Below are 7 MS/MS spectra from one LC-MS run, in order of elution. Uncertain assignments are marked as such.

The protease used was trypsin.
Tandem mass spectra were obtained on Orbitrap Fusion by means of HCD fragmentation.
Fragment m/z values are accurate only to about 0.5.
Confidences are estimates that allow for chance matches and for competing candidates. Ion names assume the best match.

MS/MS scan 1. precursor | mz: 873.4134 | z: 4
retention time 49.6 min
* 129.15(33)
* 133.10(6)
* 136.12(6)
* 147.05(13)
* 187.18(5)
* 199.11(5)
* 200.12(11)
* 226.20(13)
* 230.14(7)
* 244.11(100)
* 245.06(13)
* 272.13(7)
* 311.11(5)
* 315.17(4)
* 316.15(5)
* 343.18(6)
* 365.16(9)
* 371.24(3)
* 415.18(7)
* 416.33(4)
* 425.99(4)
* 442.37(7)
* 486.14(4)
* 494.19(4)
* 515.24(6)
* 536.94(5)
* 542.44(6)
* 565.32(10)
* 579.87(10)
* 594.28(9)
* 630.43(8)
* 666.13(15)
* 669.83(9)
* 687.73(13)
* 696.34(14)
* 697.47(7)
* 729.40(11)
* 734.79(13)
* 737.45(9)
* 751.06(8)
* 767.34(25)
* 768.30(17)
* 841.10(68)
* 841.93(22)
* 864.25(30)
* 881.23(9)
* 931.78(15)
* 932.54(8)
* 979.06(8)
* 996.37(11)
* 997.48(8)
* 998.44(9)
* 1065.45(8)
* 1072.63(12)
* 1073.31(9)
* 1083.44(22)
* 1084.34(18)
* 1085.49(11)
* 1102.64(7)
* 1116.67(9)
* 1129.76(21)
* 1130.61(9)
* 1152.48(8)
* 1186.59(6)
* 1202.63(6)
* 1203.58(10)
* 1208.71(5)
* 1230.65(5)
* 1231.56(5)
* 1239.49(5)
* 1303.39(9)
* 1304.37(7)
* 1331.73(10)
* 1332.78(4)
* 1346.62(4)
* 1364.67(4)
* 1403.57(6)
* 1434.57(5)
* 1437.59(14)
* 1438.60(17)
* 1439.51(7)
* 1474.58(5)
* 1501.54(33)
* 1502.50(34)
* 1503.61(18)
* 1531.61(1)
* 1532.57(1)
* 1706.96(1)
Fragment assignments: none made
Rank 1: unidentified

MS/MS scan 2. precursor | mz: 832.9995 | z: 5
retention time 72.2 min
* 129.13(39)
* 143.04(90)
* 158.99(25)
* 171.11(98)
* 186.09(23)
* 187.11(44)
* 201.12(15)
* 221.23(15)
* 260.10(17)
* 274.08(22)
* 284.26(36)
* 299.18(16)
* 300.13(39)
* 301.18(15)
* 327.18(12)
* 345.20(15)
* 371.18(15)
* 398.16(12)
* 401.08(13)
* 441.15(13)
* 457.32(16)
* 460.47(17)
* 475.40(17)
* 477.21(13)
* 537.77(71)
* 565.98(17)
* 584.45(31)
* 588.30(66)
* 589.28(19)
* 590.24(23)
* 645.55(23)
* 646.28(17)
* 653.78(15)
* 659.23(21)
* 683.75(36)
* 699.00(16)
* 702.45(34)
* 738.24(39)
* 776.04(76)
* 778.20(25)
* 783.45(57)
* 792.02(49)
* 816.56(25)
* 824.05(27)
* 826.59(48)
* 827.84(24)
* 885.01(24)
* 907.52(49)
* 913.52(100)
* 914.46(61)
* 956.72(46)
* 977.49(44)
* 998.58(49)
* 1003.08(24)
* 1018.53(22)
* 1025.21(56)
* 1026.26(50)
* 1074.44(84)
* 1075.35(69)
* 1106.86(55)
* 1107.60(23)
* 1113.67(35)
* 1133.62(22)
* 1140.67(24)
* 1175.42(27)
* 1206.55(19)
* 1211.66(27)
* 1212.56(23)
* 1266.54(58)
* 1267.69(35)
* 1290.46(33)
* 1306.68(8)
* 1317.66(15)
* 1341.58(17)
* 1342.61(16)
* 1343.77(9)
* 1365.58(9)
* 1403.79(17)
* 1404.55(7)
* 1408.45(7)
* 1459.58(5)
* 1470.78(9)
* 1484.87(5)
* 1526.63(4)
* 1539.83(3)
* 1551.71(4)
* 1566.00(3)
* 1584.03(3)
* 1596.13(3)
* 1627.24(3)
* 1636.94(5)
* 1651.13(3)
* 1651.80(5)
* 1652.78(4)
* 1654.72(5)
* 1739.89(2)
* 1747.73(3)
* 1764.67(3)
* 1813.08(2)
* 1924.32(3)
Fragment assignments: 783.45 [y7], 977.49 [y9], 1074.44 [y10], 537.77 [y10²⁺], 1175.42 [y11], 588.30 [y11²⁺], 1290.46 [y12], 1403.79 [y13], 702.45 [y13²⁺], 776.04 [y14²⁺], 1651.80 [y15], 826.59 [y15²⁺], 1764.67 [y16], 1206.55 [y22²⁺], 1526.63 [y28²⁺], 1018.53 [y28³⁺], 1106.86 [y30³⁺], 171.11 [b2], 699.00 [b21³⁺], 477.21 [y4-NH3], 1747.73 [y16-NH3], 143.04 [a2], 1075.35 [y10 iso1], 1652.78 [y15 iso1]
Rank 1: VASGEAGGITQHIGAYHVETDNGMITFLDTPGHAAFTSMR with an M+1 precursor
Match confidence: 70%
Close rivals: VASGEAGGITQHIGAYHVETDN(+0.98)GMITFLDTPGHAAFTSMR 10%
Deamidation and a 13C precursor both add about 1 Da.

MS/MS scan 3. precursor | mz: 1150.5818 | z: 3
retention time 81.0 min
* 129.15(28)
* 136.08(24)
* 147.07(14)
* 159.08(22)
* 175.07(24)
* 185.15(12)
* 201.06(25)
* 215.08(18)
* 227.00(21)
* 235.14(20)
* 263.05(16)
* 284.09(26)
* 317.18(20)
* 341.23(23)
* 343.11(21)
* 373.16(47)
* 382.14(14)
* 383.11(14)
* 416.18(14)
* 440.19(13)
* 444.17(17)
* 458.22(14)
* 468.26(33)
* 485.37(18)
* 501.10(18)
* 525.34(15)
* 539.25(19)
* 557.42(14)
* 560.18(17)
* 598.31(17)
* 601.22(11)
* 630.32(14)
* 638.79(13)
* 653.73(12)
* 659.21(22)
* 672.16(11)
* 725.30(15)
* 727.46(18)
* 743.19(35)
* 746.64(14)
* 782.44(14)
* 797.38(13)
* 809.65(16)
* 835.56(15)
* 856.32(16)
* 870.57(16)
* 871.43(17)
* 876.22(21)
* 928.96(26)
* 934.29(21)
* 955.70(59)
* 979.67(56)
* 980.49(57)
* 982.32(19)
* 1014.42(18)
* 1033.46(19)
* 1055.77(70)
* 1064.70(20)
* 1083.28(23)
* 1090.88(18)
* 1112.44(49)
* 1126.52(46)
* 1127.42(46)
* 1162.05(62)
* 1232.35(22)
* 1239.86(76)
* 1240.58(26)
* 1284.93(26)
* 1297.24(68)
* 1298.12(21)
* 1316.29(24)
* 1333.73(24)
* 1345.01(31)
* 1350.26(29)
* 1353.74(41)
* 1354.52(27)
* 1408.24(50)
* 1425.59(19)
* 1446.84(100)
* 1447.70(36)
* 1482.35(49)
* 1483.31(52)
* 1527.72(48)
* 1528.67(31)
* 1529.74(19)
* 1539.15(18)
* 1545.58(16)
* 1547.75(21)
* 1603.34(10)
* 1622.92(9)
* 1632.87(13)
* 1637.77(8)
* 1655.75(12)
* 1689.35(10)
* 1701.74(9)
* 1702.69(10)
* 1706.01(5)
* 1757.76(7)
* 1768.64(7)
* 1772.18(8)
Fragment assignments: 175.07 [y1], 317.18 [y3], 159.08 [y3²⁺], 560.18 [y5], 601.22 [y11²⁺], 871.43 [y15²⁺], 955.70 [y17²⁺], 1055.77 [y19²⁺], 1112.44 [y20²⁺], 1162.05 [y21²⁺], 1239.86 [y23²⁺], 1297.24 [y24²⁺], 1353.74 [y25²⁺], 1446.84 [y27²⁺], 1482.35 [y28²⁺], 1539.15 [y29²⁺], 1689.35 [y32²⁺], 1126.52 [y32³⁺], 373.16 [b4], 743.19 [b8], 856.32 [b9], 1637.77 [b32²⁺], 284.09 [b3-H2O], 539.25 [b6-H2O], 725.30 [b8-H2O], 136.08 [imm. Y]
Rank 1: ATEALAGELDGVVITVPAYFDDAQRQGTKDAAR with an M+1 precursor
Match confidence: 99%
Close rivals: none

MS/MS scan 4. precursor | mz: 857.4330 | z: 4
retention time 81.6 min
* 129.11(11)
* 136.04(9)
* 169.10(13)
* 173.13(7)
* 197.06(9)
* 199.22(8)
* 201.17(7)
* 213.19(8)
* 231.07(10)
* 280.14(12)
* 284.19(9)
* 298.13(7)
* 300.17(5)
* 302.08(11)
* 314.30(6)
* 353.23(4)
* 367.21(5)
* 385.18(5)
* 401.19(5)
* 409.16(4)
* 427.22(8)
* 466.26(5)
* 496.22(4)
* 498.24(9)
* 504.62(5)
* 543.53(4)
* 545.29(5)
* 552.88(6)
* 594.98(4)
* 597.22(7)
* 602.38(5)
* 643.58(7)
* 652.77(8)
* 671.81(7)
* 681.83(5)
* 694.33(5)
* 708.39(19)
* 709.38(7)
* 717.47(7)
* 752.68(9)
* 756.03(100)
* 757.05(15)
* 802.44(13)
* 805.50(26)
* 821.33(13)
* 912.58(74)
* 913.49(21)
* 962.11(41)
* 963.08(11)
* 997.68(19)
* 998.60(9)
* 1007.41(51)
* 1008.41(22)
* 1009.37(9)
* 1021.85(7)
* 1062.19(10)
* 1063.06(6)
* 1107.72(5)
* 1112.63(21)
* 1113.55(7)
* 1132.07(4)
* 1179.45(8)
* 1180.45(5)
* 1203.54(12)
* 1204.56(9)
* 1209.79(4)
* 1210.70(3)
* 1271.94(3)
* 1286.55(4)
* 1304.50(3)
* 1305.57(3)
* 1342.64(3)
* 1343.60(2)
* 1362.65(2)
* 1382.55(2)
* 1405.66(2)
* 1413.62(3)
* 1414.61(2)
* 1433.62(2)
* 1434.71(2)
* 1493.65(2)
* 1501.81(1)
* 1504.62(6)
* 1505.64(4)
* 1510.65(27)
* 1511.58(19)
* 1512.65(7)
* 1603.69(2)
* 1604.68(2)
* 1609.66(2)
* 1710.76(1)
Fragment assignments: 802.44 [y7], 1179.45 [y10], 1342.64 [y11], 671.81 [y11²⁺], 1413.62 [y12], 1510.65 [y13], 756.03 [y13²⁺], 1609.66 [y14], 805.50 [y14²⁺], 1710.76 [y15], 912.58 [y16²⁺], 962.11 [y17²⁺], 997.68 [y18²⁺], 1062.19 [y19²⁺], 1112.63 [y20²⁺], 545.29 [b5], 821.33 [b7], 1007.41 [b9], 552.88 [b10²⁺], 1203.54 [b11], 602.38 [b11²⁺], 1304.50 [b12], 652.77 [b12²⁺], 1433.62 [b13], 717.47 [b13²⁺], 1504.62 [b14], 752.68 [b14²⁺], 1603.69 [b15], 129.11 [y1-H2O], 231.07 [y2-NH3], 1493.65 [y13-NH3], 284.19 [b3-NH3], 1286.55 [b12-H2O], 302.08 [y3-NH3 or y5²⁺], 136.04 [imm. Y], 1008.41 [b9 iso1], 1180.45 [y10 iso1], 1204.56 [b11 iso1], 1343.60 [y11 iso1], 1414.61 [y12 iso1], 1434.71 [b13 iso1], 1505.64 [b14 iso1], 1511.58 [y13 iso1], 1604.68 [b15 iso1]
Rank 1: KTAEDYLGEPVTEAVITVPAYFN(+0.98)DAQRQATK
Match confidence: 65%
Close rivals: KTAEDYLGEPVTEAVITVPAYFNDAQ(+0.98)RQATK 15%; KTAEDYLGEPVTEAVITVPAYFNDAQRQ(+0.98)ATK 10%
The fragments leave the site open.

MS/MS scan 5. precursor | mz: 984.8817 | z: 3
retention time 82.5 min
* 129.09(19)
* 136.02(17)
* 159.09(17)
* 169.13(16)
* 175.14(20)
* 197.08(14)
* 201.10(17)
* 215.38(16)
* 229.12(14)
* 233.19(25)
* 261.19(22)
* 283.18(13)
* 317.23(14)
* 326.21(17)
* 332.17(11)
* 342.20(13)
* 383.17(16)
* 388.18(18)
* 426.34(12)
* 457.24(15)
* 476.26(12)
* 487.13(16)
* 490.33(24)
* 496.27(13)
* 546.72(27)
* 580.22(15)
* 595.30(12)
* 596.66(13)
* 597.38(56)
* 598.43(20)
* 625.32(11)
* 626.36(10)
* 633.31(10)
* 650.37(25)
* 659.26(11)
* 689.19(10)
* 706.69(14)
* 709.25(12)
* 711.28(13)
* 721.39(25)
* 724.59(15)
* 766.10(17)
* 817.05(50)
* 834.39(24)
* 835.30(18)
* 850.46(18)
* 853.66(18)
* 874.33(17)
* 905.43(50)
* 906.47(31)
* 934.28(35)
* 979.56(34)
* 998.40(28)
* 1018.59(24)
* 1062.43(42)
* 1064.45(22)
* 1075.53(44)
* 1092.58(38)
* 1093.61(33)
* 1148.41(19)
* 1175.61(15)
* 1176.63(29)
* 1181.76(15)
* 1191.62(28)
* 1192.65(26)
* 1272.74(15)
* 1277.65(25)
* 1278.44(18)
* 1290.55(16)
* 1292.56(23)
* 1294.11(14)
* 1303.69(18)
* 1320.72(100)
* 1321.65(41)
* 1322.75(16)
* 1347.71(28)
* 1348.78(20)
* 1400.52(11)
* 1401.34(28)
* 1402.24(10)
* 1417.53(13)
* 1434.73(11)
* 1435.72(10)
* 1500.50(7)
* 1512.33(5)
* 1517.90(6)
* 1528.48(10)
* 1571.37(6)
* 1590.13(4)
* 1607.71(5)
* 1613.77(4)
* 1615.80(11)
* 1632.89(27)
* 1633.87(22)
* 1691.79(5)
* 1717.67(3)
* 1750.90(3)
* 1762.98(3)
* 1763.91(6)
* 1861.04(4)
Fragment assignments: 175.14 [y1], 317.23 [y3], 159.09 [y3²⁺], 388.18 [y4], 487.13 [y5], 650.37 [y6], 721.39 [y7], 834.39 [y8], 905.43 [y9], 1018.59 [y10], 1075.53 [y11], 1176.63 [y12], 1290.55 [y13], 1347.71 [y14], 1434.73 [y15], 1632.89 [y17], 817.05 [y17²⁺], 1861.04 [y19], 597.38 [b5], 850.46 [b8], 979.56 [b9], 490.33 [b9²⁺], 1092.58 [b10], 546.72 [b10²⁺], 1191.62 [b11], 229.12 [y2-NH3], 633.31 [y6-NH3], 1517.90 [y16-H2O], 1615.80 [y17-NH3], 197.08 [b2-NH3], 1303.69 [b12-NH3], 129.09 [a1], 1320.72 [b12 or y26²⁺], 136.02 [imm. Y], 598.43 [b5 iso1], 906.47 [y9 iso1], 1093.61 [b10 iso1], 1192.65 [b11 iso1], 1348.78 [y14 iso1], 1435.72 [y15 iso1], 1633.87 [y17 iso1]
Rank 1: RGVLK(+43.01)PGVELVEPTSGNTGIALAYVAAAR
Match confidence: 90%
Close rivals: none

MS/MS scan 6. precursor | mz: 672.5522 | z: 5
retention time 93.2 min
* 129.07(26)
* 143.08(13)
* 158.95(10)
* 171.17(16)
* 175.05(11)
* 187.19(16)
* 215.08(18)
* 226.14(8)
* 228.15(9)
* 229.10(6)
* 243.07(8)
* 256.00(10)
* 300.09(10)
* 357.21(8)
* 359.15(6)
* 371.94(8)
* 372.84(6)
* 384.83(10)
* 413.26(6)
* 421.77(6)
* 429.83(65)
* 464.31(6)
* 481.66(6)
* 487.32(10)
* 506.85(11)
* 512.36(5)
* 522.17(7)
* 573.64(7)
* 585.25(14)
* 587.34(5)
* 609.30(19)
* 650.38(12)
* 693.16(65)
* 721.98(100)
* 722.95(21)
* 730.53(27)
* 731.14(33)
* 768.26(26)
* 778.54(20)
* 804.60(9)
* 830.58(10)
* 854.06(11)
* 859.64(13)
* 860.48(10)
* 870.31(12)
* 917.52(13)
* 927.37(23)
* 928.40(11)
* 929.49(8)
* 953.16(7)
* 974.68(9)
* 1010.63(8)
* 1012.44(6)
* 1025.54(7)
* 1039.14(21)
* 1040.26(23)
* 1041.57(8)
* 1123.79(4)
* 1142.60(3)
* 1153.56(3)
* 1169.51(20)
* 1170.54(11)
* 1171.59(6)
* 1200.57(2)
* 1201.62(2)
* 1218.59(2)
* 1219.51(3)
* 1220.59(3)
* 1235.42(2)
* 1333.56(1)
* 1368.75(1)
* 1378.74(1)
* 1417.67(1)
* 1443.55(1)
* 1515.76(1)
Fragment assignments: 175.05 [y1], 587.34 [y5], 429.83 [y7²⁺], 487.32 [y8²⁺], 609.30 [y10²⁺], 721.98 [y12²⁺], 778.54 [y13²⁺], 917.52 [y15²⁺], 650.38 [y16³⁺], 1010.63 [y17²⁺], 1039.14 [y18²⁺], 693.16 [y18³⁺], 731.14 [y19³⁺], 830.58 [y22³⁺], 953.16 [y25³⁺], 870.31 [b8], 927.37 [b9], 464.31 [b9²⁺], 1169.51 [b11], 585.25 [b11²⁺], 1200.57 [y10-NH3], 256.00 [b3-H2O], 359.15 [a4], 1012.44 [a10], 928.40 [b9 iso1], 1170.54 [b11 iso1], 1201.62 [y10-NH3 iso1]
Rank 1: GSELDRVLGLELGADDYLPKPFN(+0.98)DRELVAR
Match confidence: 90%
Close rivals: none

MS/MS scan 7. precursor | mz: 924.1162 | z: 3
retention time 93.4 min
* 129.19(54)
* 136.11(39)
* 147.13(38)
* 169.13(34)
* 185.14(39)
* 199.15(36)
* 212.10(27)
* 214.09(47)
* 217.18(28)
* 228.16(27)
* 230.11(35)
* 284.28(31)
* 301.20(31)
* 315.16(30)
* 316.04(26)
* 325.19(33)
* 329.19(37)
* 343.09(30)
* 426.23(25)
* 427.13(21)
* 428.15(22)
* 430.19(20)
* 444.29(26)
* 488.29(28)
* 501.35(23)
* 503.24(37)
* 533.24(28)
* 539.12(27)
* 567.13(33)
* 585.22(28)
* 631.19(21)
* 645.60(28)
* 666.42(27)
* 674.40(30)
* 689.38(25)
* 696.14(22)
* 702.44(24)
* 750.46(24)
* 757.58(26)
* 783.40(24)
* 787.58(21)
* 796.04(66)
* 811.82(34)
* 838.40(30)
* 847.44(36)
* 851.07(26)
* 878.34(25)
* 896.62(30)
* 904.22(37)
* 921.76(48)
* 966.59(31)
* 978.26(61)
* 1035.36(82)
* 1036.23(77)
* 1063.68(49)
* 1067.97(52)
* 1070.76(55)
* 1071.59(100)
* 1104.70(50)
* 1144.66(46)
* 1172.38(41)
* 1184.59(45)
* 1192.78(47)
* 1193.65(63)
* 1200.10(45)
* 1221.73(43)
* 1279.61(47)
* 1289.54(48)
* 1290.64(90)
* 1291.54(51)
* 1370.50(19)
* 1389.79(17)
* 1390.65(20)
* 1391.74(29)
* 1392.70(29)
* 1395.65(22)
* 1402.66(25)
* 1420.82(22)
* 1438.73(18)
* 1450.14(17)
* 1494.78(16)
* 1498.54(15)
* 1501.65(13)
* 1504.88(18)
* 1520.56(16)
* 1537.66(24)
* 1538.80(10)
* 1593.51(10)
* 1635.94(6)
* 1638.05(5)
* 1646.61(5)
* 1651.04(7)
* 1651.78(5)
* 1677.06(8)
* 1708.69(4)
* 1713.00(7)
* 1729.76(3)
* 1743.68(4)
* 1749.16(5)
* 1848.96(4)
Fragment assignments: none made
Rank 1: unidentified